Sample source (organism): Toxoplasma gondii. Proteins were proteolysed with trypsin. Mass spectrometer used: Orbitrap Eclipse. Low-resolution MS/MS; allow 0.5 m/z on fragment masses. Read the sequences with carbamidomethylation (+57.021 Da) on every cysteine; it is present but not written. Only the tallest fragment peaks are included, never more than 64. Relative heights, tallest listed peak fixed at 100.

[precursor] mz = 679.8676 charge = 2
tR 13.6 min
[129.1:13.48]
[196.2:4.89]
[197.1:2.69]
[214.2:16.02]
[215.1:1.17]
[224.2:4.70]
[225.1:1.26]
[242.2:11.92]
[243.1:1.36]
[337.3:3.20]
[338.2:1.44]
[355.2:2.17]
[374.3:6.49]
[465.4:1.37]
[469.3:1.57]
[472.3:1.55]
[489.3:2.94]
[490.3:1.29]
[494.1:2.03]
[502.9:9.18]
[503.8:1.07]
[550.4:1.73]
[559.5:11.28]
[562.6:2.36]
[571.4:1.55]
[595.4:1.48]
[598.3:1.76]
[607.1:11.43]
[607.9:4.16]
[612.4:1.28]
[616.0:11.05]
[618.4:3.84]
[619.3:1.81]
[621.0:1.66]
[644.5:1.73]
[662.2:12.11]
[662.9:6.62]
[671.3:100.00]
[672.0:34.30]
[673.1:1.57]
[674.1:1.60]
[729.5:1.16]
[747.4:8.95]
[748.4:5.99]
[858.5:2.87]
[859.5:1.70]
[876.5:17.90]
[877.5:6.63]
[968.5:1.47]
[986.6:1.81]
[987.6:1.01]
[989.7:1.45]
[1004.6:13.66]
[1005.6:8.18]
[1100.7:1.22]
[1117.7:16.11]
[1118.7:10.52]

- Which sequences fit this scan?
  * QIIKEEEDRAK | almost certain, 99%

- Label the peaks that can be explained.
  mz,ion
374.3,y3
489.3,y4
618.4,y5
747.4,y6
876.5,y7
1004.6,y8
502.9,y8²⁺
1117.7,y9
559.5,y9²⁺
616.0,y10²⁺
242.2,b2
355.2,b3
612.4,b5
129.1,y1-H2O
858.5,y7-H2O
224.2,b2-H2O
337.3,b3-H2O
214.2,a2
607.1,b10²⁺ or y10-H2O²⁺
671.3,prec-H2O²⁺
490.3,y4 iso1
619.3,y5 iso1
877.5,y7 iso1
1005.6,y8 iso1
1118.7,y9 iso1

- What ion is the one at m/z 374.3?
  Peak at m/z 374.3, assigned y3: the last 3 residues (RAK), charge 1+.